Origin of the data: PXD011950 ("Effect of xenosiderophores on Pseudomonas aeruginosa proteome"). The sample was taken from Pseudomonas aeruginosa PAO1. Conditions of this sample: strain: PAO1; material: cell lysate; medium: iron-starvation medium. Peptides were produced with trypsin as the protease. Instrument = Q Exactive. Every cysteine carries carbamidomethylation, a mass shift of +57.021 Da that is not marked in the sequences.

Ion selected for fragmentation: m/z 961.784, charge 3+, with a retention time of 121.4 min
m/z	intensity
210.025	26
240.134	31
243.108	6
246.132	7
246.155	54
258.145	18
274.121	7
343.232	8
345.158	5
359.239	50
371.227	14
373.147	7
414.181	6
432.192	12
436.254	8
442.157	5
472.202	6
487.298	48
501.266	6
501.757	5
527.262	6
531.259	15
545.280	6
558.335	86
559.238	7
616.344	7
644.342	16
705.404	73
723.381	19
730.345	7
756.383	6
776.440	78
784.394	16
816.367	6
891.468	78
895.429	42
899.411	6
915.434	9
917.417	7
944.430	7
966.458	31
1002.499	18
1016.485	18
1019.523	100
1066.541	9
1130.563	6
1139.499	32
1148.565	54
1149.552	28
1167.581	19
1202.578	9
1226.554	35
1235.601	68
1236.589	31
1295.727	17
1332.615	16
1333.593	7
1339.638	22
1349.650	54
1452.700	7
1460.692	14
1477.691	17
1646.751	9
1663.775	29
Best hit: VSALCLGTMTWGEQNSEQDAFAQIAR
Confidence: very high
Competing matches: n/a
Modifications: only the fixed ones
Backbone bonds with an ion: 17 of 25
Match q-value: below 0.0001
Protein: Protein tas (PA4434, Q9HVY1)
Residues: 13-38
Organism: Pseudomonas aeruginosa
Stretches of unproven order: V1-A3, G7-W11, G12-E13, A25-R26
Assignments:
210.025	26	?
240.134	31	b3-H2O
243.108	6	QN internal
246.132	7	?
246.155	54	y2
258.145	18	b3
274.121	7	LC internal
343.232	8	a4
345.158	5	ALC internal
359.239	50	y3
371.227	14	b4
373.147	7	?
414.181	6	?
432.192	12	SALC internal
436.254	8	?
442.157	5	?
472.202	6	?
487.298	48	y4
501.266	6	y9-H2O(2+)
501.757	5	y9-NH3(2+)
527.262	6	?
531.259	15	b5
545.280	6	?
558.335	86	y5
559.238	7	?
616.344	7	a6
644.342	16	b6
705.404	73	y6
723.381	19	?
730.345	7	y13-H2O(2+)
756.383	6	?
776.440	78	y7
784.394	16	b8-H2O
816.367	6	?
891.468	78	y8
895.429	42	?
899.411	6	?
915.434	9	b9-H2O
917.417	7	?
944.430	7	?
966.458	31	?
1002.499	18	y9-NH3
1016.485	18	b10-H2O
1019.523	100	y9
1066.541	9	?
1130.563	6	y10-H2O
1139.499	32	?
1148.565	54	y10
1149.552	28	?
1167.581	19	?
1202.578	9	b11-H2O
1226.554	35	?
1235.601	68	y11
1236.589	31	?
1295.727	17	?
1332.615	16	y12-NH3
1333.593	7	?
1339.638	22	?
1349.650	54	y12
1452.700	7	?
1460.692	14	?
1477.691	17	y13
1646.751	9	y15-NH3
1663.775	29	y15